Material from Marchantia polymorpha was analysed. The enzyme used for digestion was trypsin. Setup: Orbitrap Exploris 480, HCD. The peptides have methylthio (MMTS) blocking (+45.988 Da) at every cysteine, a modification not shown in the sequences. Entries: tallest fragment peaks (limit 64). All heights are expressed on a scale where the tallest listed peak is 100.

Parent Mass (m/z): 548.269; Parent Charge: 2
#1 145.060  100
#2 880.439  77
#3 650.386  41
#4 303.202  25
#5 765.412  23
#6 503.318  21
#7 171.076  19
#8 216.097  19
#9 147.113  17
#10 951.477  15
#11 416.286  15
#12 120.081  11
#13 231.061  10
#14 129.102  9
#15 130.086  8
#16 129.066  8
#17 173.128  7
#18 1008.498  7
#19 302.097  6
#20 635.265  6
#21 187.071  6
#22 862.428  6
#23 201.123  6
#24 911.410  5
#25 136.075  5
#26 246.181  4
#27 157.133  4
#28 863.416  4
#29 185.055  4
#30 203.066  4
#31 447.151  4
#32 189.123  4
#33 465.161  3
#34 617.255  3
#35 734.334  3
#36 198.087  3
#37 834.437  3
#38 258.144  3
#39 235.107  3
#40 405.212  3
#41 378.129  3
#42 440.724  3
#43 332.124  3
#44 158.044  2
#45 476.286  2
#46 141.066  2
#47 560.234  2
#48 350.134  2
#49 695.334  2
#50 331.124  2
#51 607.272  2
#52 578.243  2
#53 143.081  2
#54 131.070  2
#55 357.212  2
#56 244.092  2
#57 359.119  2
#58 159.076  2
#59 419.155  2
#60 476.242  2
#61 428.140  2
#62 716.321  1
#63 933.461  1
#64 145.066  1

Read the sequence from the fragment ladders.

Taking the precursor at m/z 548.269 with its charge of 2+, we get a neutral mass of 1094.523 Da.

Starting from water plus a proton (19.018), the y series reads from the C-terminus:
y1 147.113: +128.095 = K
y2 246.181: +99.068 = V
y3 303.202: +57.021 = G
y4 416.286: +113.084 = L/I
y5 503.318: +87.032 = S
y6 650.386: +147.068 = F
y7 765.412: +115.026 = D
y8 880.439: +115.027 = perhaps D
y9 951.477: +71.038 = A
y10 1008.498: +57.021 = G
Step from the last y ion to MH+: 87.03 = S

b series read N-terminus first; origin at a proton (1.007):
b2 145.060: +144.053 = a gap consistent with G + S
b3 216.097: +71.037 = A
b4 331.124: +115.027 = perhaps D

The steps fix SGA[gap 115.027]DFSLGVK, where a mass stands for residues that they leave open. L is written for L/I.

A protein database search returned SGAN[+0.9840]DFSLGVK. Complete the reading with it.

115.027: N[+0.9840], 115.027 by calculation
Whole peptide: calculated 1094.524 Da, measured 1094.523.

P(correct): 0.99
Fragment assignments:
imm F: 120.081
int GA: 129.066
y1-18: 129.102
y1-17: 130.086
b2: 145.060
y1: 147.113
int AN[+0.9840]-28: 159.076
int SL-28: 173.128
int AN[+0.9840]: 187.071
b3-18: 198.087
int SL: 201.123
int N[+0.9840]D-28: 203.066
b3: 216.097
int N[+0.9840]D: 231.061
int FS: 235.107
int GAN[+0.9840]: 244.092
y2: 246.181
int SLG: 258.144
int AN[+0.9840]D: 302.097
y3: 303.202
b4: 331.124
int DFS-18: 332.124
int DFS: 350.134
int SLGV: 357.212
int GAN[+0.9840]D: 359.119
int N[+0.9840]DF: 378.129
int FSLG: 405.212
y4: 416.286
b5-18: 428.140
y8^2: 440.724
int N[+0.9840]DFS: 465.161
y9^2: 476.242
y5: 503.318
y6: 650.386
y7: 765.412
y8-18: 862.428
y8-17: 863.416
y8: 880.439
y9-18: 933.461
y9: 951.477
y10: 1008.498